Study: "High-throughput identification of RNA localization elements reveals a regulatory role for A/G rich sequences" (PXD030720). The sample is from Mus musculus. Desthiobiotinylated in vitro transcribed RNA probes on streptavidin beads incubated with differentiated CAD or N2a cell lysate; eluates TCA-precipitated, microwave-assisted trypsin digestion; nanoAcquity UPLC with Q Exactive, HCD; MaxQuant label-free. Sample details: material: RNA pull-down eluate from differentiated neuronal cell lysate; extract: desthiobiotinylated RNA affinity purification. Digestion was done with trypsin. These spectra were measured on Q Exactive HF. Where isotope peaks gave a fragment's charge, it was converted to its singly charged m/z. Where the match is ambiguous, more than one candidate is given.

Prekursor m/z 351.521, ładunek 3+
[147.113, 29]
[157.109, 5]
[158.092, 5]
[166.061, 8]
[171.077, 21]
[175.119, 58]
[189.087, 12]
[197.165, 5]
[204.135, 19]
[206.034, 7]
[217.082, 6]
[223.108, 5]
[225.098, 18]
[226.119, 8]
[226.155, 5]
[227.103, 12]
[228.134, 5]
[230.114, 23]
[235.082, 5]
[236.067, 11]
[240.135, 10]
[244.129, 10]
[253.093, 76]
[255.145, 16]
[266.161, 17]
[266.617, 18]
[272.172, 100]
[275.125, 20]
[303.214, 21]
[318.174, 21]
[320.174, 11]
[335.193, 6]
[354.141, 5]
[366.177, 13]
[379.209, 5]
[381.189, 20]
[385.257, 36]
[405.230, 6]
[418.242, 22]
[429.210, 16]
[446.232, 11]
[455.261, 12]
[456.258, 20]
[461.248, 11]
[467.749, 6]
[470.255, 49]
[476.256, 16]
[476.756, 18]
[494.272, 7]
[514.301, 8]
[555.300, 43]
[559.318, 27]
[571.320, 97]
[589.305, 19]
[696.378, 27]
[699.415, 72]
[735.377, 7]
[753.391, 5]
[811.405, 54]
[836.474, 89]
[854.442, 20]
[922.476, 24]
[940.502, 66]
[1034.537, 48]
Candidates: {"TDHKGELPR": "99%"}
Molecular formula: C44H73N15O15 | Calculated mass: 1051.5411 Da | Bonds covered: 8 of 8 | Taxon: Mus musculus | Residues whose order the peaks leave open: none
Fragment assignments:
[147.113, 29] n/a
[157.109, 5] y1-H2O
[158.092, 5] y1-NH3
[166.061, 8] n/a
[171.077, 21] n/a
[175.119, 58] y1
[189.087, 12] a2
[197.165, 5] n/a
[204.135, 19] n/a
[206.034, 7] n/a
[217.082, 6] b2
[223.108, 5] n/a
[225.098, 18] n/a
[226.119, 8] n/a
[226.155, 5] n/a
[227.103, 12] n/a
[228.134, 5] n/a
[230.114, 23] n/a
[235.082, 5] n/a
[236.067, 11] n/a
[240.135, 10] n/a
[244.129, 10] n/a
[253.093, 76] n/a
[255.145, 16] y2-NH3
[266.161, 17] n/a
[266.617, 18] n/a
[272.172, 100] y2
[275.125, 20] n/a
[303.214, 21] n/a
[318.174, 21] n/a
[320.174, 11] n/a
[335.193, 6] n/a
[354.141, 5] b3
[366.177, 13] n/a
[379.209, 5] n/a
[381.189, 20] DHK internal
[385.257, 36] y3
[405.230, 6] n/a
[418.242, 22] n/a
[429.210, 16] n/a
[446.232, 11] n/a
[455.261, 12] n/a
[456.258, 20] n/a
[461.248, 11] n/a
[467.749, 6] n/a
[470.255, 49] n/a
[476.256, 16] y8(2+)
[476.756, 18] y8(2+)+i
[494.272, 7] n/a
[514.301, 8] y4
[555.300, 43] n/a
[559.318, 27] n/a
[571.320, 97] y5
[589.305, 19] n/a
[696.378, 27] n/a
[699.415, 72] y6
[735.377, 7] n/a
[753.391, 5] n/a
[811.405, 54] n/a
[836.474, 89] y7
[854.442, 20] n/a
[922.476, 24] n/a
[940.502, 66] n/a
[1034.537, 48] n/a